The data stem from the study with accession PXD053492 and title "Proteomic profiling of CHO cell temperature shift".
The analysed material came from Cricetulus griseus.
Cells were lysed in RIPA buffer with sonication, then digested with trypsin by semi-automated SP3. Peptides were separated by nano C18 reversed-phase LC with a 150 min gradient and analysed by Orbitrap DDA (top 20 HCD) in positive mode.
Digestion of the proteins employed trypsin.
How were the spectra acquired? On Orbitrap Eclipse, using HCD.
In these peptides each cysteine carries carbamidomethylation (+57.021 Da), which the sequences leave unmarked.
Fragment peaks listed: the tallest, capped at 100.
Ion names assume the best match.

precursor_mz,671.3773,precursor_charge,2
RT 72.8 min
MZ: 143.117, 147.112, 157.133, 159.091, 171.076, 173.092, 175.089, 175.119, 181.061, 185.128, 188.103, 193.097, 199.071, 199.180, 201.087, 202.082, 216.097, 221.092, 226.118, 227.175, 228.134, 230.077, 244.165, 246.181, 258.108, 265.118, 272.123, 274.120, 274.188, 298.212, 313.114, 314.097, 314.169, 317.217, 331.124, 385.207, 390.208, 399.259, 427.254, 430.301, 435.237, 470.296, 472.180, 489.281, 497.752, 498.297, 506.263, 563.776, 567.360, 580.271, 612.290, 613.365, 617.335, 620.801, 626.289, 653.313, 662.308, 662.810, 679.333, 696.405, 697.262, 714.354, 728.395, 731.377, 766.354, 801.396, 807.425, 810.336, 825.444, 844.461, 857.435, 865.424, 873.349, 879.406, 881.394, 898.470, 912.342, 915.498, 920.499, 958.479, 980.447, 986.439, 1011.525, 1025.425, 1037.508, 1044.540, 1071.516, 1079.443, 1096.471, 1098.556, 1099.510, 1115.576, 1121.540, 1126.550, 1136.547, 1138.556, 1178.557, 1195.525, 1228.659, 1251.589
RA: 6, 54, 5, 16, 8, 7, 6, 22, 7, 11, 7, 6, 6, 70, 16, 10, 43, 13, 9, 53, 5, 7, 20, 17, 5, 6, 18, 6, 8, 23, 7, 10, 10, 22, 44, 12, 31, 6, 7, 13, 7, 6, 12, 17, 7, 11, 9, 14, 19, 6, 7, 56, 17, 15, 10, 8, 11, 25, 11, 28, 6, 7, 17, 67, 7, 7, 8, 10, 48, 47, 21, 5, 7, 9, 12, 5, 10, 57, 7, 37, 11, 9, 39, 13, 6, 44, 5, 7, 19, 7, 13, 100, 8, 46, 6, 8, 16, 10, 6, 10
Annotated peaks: 175.119 is y(1), 390.208 is y(3), 489.281 is y(4), 617.335 is y(5), 731.377 is y(6), 844.461 is y(7), 915.498 is y(8), 1044.540 is y(9), 1115.576 is y(10), 1228.659 is y(11), 227.175 is b(2), 298.212 is b(3), 427.254 is b(4), 714.354 is y(6)-NH3, 898.470 is y(8)-NH3, 1098.556 is y(10)-NH3, 199.180 is a(2), 399.259 is a(4), 272.123 is internal AEA, 314.169 is internal LAE, 385.207 is internal LAEA
Candidate: LLAEALNQVSQR
Chance of being right: 99%
Mods: none
Formula: C57H100N18O19
Calculated monoisotopic mass: 1340.7412 Da
Precursor error: -0.9 ppm
Matched intensity: 36%
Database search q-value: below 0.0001
Observed mass: 1340.740 Da
Probable second peptide in the scan: YGYTEDPLEVR, charge 2, m/z 671.32; its peaks: 221.092 is b(2), 274.188 is y(2), 613.365 is y(5), 728.395 is y(6), 857.435 is y(7), 958.479 is y(8), 1121.540 is y(9)